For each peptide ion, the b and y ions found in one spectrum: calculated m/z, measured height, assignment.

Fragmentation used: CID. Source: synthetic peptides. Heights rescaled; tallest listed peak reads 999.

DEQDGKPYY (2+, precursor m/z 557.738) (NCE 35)
182.081	267 y1
245.077	414 b2
285.650	2 y4^2
314.160	1 y5^2
337.143	46 b6^2
345.145	82 y2
373.135	223 b3
385.669	6 b7^2
435.703	864 y7^2
442.197	999 y3
467.201	95 b8^2
488.162	360 b4
500.225	55 y8^2
545.184	178 b5
570.292	118 y4
627.314	554 y5
673.279	605 b6
742.341	861 y6
770.332	47 b7
870.399	472 y7
933.395	755 b8
999.442	1 y8

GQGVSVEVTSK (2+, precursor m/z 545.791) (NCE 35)
186.087	141 b2
234.145	42 y2
243.109	90 b3
282.155	2 y5^2
335.193	137 y3
342.177	288 b4
375.206	1 y7^2
424.740	8 y8^2
429.209	57 b5
434.261	78 y4
453.251	11 y9^2
517.280	50 y10^2
528.278	915 b6
563.304	193 y5
657.320	25 b7
662.372	167 y6
749.404	999 y7
756.389	63 b8
848.472	118 y8
857.436	39 b9
905.494	743 y9
944.468	11 b10

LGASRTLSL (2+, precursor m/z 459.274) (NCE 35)
132.102	34 y1
171.113	153 b2
219.134	568 y2
242.150	56 b3
243.145	31 b5^2
295.187	8 y5^2
329.182	40 b4
332.218	92 y3
350.211	69 b7^2
374.222	335 y7^2
393.727	500 b8^2
402.732	235 y8^2
433.266	63 y4
485.283	113 b5
586.331	114 b6
589.367	82 y5
676.399	216 y6
699.415	999 b7
747.436	316 y7
786.447	322 b8
804.457	350 y8

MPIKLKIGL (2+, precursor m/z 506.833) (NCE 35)
189.123	31 y2
229.101	23 b2
272.197	1 y5^2
292.185	1 b5^2
302.207	26 y3
336.244	15 y6^2
342.185	194 b3
356.233	5 b6^2
392.786	116 y7^2
412.775	78 b7^2
430.302	75 y4
441.286	999 b8^2
441.313	999 y8^2
470.280	46 b4
543.386	234 y5
583.364	40 b5
671.481	264 y6
711.459	47 b6
784.565	162 y7
824.543	51 b7
881.564	178 b8
881.618	178 y8

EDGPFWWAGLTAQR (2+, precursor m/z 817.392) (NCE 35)
245.077	3 b2
302.098	5 b3
303.178	33 y2
374.215	101 y3
399.151	5 b4
451.746	1 y8^2
475.262	384 y4
544.785	11 y9^2
546.219	43 b5
588.346	81 y5
618.320	9 y10^2
645.368	587 y6
695.357	176 y12^2
716.405	673 y7
732.299	275 b6
902.484	999 y8
918.378	160 b7
989.415	154 b8
1046.437	24 b9
1088.564	292 y9
1159.521	128 b10
1235.632	20 y10
1260.568	42 b11
1331.605	19 b12
1332.685	22 y11
1389.706	4 y12
1459.664	24 b13
1504.733	1 y13

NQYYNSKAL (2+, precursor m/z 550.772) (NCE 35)
203.139	120 y2
243.109	394 b2
266.658	1 y5^2
331.234	67 y3
406.172	321 b3
418.266	106 y4
429.721	10 y7^2
449.706	103 b7^2
485.225	785 b8^2
493.751	64 y8^2
532.309	206 y5
569.235	83 b4
683.278	56 b5
695.372	431 y6
770.310	71 b6
858.436	999 y7
898.405	227 b7
969.442	137 b8
986.494	5 y8

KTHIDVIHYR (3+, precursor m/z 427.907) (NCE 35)
175.119	30 y1
184.108	1 b3^2
230.150	24 b2
238.124	258 y3^2
294.666	117 y4^2
298.164	58 b5^2
338.182	181 y2
344.200	500 y5^2
347.698	92 b6^2
367.209	37 b3
401.714	182 y6^2
404.240	88 b7^2
458.256	145 y7^2
472.769	51 b8^2
475.241	542 y3
480.293	19 b4
526.785	447 y8^2
554.301	13 b9^2
577.309	999 y9^2
588.325	133 y4
595.320	137 b5
687.394	63 y5
694.388	87 b6
802.421	107 y6
807.472	30 b7
915.505	79 y7
944.531	1 b8
1052.564	1 y8

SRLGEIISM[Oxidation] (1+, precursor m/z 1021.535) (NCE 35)
357.224	26 b3
366.169	18 y3
414.246	60 b4
479.253	29 y4
543.289	701 b5
608.296	24 y5
656.373	140 b6
665.317	23 y6
769.457	217 b7
778.401	50 y7
856.489	999 b8
934.503	29 y8

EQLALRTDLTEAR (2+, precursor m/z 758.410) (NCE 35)
246.156	280 y2
258.108	25 b2
356.211	8 b6^2
371.193	46 b3
375.199	22 y3
403.206	4 y7^2
442.230	35 b4
464.248	3 b8^2
476.246	57 y4
481.257	44 y8^2
520.790	29 b9^2
555.314	34 b5
571.314	42 b10^2
573.317	32 y10^2
589.330	999 y5
671.354	44 b12^2
693.889	666 y12^2
704.357	145 y6
711.415	87 b6
805.405	186 y7
812.462	49 b7
927.489	884 b8
961.506	33 y8
1040.573	95 b9
1074.590	19 y9
1141.621	41 b10
1270.664	463 b11
1341.701	168 b12
1386.770	7 y12

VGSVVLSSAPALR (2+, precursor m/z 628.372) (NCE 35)
244.129	26 b3
288.203	9 y2
343.198	140 b4
351.201	4 y7^2
359.240	14 y3
407.743	4 y8^2
442.266	225 b5
456.293	999 y4
457.277	87 y9^2
527.330	553 y5
550.327	17 y11^2
555.350	316 b6
614.362	492 y6
642.382	59 b7
701.394	938 y7
729.414	96 b8
800.451	281 b9
814.478	774 y8
897.504	6 b10
913.547	382 y9
968.541	11 b11
1012.615	15 y10
1081.625	43 b12
1099.647	8 y11
1156.668	4 y12

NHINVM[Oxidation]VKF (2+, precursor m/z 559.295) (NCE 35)
166.086	41 y1
240.122	4 b4^2
252.109	462 b2
270.646	7 y4^2
289.656	4 b5^2
294.181	192 y2
320.180	5 y5^2
363.174	25 b6^2
365.193	325 b3
377.202	265 y6^2
393.250	96 y3
412.708	44 b7^2
433.744	17 y7^2
476.755	590 b8^2
479.236	60 b4
502.273	291 y8^2
540.285	87 y4
578.305	134 b5
639.353	83 y5
725.340	289 b6
753.396	491 y6
824.408	999 b7
866.480	788 y7
952.503	48 b8

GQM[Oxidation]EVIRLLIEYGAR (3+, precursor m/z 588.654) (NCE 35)
175.119	7 y1
186.087	28 b2
233.624	6 y4^2
246.156	26 y2
298.145	11 y5^2
303.178	138 y3
333.123	17 b3
354.687	57 y6^2
411.229	8 y7^2
415.713	49 b7^2
462.165	22 b4
466.241	276 y4
467.771	6 y8^2
472.255	280 b8^2
528.797	999 b9^2
545.822	89 y9^2
561.234	92 b5
595.283	285 y5
602.364	116 y10^2
649.860	307 b11^2
651.898	40 y11^2
674.318	48 b6
708.367	667 y6
716.420	155 y12^2
731.392	153 b12^2
759.903	37 b13^2
789.937	515 y13^2
795.421	36 b14^2
821.452	63 y7
830.419	35 b7
853.967	19 y14^2
934.536	9 y8
943.503	76 b8
1056.587	82 b9
1090.637	3 y9
1169.671	10 b10
1298.714	2 b11

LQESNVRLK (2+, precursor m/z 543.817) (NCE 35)
242.150	310 b2
258.187	32 y4^2
260.197	44 y2
315.208	2 y5^2
358.724	11 y6^2
371.193	102 b3
414.222	115 b7^2
416.298	141 y3
423.246	103 y7^2
458.225	27 b4
470.764	46 b8^2
487.275	284 y8^2
515.366	82 y4
572.267	21 b5
629.409	116 y5
671.336	22 b6
716.441	412 y6
827.437	183 b7
845.484	999 y7
940.521	107 b8
973.543	17 y8